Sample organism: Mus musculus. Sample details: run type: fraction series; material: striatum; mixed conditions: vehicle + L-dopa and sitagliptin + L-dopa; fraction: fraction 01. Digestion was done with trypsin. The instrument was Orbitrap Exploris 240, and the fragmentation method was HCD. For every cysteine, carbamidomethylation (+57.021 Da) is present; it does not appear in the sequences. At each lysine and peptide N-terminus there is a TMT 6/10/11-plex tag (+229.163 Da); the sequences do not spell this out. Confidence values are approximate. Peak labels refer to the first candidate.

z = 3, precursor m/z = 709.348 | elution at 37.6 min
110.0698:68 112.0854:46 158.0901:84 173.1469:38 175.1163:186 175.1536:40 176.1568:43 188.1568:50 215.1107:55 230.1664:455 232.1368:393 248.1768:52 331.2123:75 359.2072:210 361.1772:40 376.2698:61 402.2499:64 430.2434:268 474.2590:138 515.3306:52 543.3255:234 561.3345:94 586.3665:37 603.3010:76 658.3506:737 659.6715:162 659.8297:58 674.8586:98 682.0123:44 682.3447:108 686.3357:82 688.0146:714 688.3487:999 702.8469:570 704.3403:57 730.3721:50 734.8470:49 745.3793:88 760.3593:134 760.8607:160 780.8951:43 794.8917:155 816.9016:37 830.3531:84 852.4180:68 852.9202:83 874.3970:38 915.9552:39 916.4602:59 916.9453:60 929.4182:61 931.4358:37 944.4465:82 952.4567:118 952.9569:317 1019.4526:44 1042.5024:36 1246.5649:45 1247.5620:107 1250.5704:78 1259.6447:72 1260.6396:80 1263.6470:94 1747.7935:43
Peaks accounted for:
175.1163,y(1) +R
232.1368,y(2) +G
361.1772,y(3) +E
474.2590,y(4) +I
603.3010,y(5) +E
734.8470,y(10)^2
359.2072,b(1) +E
430.2434,b(2) +A
543.3255,b(3) +L
658.3506,b(4) +N[Deamidated]
745.3793,b(5) +S
1019.4526,b(7) +CN
158.0901,y(1)-NH3
215.1107,y(2)-NH3
686.3357,y(6)-CH4SO
702.8469,y(10)-CH4SO^2
331.2123,a(1)
402.2499,a(2)
515.3306,a(3)
688.0146,p-CH4SO^3
112.0854,immonium R-NH3
230.1664,whole tag
688.3487,p-CH4SO^3 iso1
Assignment: EALN[Deamidated]SCNKM[Oxidation]EIEGR
Confidence: 99%
Alternatives: none found
Mods: deamidation on N4 and oxidation on M9
Chemical formula: C81[13C]8H150N22[15N]2O31S2
Monoisotopic mass: 2125.0549 Da
Explained intensity: 64%
Protein's organism: Mus musculus
Measured neutral mass: 2125.022 Da